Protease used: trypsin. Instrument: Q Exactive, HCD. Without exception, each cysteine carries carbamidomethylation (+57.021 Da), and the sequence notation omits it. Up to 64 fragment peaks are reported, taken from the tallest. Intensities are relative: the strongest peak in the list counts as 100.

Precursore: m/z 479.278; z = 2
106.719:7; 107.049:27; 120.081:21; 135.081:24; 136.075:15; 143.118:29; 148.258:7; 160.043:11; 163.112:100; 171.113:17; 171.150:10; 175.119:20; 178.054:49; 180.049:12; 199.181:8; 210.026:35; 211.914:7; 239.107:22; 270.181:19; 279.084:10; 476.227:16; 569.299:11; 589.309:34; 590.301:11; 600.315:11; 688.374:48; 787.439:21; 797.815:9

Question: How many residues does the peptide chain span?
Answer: 8 residues long.

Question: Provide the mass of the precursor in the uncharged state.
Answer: Computed: 956.541 Da. Method: (m/z − 1.00728) × 2.

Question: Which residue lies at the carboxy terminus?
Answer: Arginine, symbol R.

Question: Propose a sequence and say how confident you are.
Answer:
1. GLVVLWDR (prob. 99%)

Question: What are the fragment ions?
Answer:
y5 688.37
y4 589.31
a2 143.12
y6 787.44
y1 175.12
b3 270.18
b2 171.11
y3 476.23